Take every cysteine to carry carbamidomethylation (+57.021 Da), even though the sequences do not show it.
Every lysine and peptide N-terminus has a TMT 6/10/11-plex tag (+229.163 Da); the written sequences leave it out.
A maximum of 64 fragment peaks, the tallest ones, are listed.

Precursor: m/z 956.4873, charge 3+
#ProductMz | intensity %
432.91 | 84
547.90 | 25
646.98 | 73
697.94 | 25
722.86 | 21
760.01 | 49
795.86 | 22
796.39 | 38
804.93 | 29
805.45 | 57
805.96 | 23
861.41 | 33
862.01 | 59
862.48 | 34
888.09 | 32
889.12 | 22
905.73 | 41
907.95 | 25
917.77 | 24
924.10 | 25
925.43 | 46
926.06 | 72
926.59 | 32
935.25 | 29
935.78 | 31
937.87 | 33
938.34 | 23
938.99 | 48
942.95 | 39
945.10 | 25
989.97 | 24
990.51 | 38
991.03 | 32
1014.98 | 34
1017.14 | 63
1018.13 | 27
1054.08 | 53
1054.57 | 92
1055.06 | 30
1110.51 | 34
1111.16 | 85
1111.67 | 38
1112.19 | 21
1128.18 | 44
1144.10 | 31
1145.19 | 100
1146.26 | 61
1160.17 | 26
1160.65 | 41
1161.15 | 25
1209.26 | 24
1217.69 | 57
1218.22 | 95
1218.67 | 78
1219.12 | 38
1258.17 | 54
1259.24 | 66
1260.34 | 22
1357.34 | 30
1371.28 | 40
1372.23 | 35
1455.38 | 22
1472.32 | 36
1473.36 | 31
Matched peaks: y8+ 1145.19 | b18++ 1218.22 | b15++ 1054.57 | b16++ 1111.16 | y2+ 432.91 | y4+ 646.98 | b13++ 926.06 | y7+ 1017.14 | y8+ isotope 1146.26 | y12++ or b11++ 805.45 | y5+ 760.01 | b17++ 1160.65 | b9+ 1371.28 | b10+ 1472.32 | b9+ isotope 1372.23 | y13++ 862.48 | b6+ 1014.98 | y6+ 888.09 | y15++ 991.03 | b7+ 1144.10 | b10+ isotope 1473.36 | y7+ isotope 1018.13 | y10++ 697.94 | y3+ 547.90 | b18-NH3++ or b18-H2O++ 1209.26 | b14++ 989.97 | y14-H2O++ 917.77 | y6+ isotope 889.12 | b4+ 722.86
Call: DYSQYEENITHLQEQIVDGK
Confidence: firm
Molecular formula: C120[13C]8H197N29[15N]2O43; Theoretical neutral mass: 2866.4391 Da; Error: +0.4 ppm; Explained intensity: 52%; Bonds covered: 13 of 19; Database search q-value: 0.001; Organism: Homo sapiens; Order not fixed by the main ion series: D1-Q4, N8-I9, H11-L12, G19-K20

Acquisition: Sample species: Homo sapiens. The sample: material: lens capsule; fraction: 21% acetonitrile elution step. The protease here was trypsin. MS instrument: Orbitrap Fusion | fragmentation: CID. Expect fragment mass errors of up to 0.5 m/z.